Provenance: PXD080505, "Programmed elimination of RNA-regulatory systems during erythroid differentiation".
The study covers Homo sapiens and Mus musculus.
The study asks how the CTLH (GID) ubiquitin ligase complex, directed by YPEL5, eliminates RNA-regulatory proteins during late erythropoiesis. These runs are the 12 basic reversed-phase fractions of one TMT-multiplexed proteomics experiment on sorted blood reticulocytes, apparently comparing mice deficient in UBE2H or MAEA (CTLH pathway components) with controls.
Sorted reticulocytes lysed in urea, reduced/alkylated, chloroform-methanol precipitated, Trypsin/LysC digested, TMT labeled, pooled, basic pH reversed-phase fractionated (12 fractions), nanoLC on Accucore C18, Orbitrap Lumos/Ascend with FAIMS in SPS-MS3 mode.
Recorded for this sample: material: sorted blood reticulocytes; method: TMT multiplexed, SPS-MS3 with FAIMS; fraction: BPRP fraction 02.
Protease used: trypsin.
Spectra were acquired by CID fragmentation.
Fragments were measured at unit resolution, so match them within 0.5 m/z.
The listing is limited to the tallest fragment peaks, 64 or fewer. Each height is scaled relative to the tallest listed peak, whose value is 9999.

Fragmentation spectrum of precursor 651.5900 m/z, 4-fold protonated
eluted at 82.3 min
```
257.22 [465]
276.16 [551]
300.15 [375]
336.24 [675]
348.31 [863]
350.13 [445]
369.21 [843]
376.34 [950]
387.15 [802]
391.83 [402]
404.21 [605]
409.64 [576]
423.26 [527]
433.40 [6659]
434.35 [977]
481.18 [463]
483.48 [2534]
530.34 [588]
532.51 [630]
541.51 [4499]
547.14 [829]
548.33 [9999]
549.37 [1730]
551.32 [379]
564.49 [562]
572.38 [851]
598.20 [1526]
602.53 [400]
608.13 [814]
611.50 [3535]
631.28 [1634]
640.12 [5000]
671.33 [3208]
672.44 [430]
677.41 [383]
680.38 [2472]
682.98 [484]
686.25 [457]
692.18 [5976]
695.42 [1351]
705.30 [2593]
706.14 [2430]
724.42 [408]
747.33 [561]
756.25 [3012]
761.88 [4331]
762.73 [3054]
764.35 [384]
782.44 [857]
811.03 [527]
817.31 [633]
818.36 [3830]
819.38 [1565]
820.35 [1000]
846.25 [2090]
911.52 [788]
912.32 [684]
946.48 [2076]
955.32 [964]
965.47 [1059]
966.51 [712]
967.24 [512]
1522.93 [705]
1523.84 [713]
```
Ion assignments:
376.34 y1
433.40 y2
548.33 y3
695.42 y4
348.31 y4++
782.44 y5
391.83 y5++
541.51 y8++
598.20 y9++
692.18 y11++
756.25 y12++
967.24 y15++
572.38 b3
671.33 b4
818.36 b5
965.47 b6
483.48 b6++
611.50 b8++
640.12 b9++
705.30 b10++
761.88 b11++
846.25 b13++
911.52 b14++
955.32 b15++
530.34 y3-H2O
677.41 y4-H2O
764.35 y5-H2O
682.98 y11-H2O++
631.28 b9-H2O++ or b9-NH3++
434.35 y2 isotope
549.37 y3 isotope
672.44 b4 isotope
819.38 b5 isotope
Putative peptide: [TMT6plex]-ENVVFFQQGMLPAMSFDGK[TMT6plex] (0.99)
Modified residues: a TMT 6/10/11-plex tag on the N-terminus and a TMT 6/10/11-plex tag on K19; Chemical formula: C113[13C]8H185N25[15N]2O32S2; Error: -0.8 ppm; Backbone bonds with an ion: 15 of 18; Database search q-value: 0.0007; Source protein: UDP-N-acetylhexosamine pyrophosphorylase (Uap1, Q91YN5); Location: 189-207; Organism: Mus musculus; Order taken from the database: E1-V3, P12-A13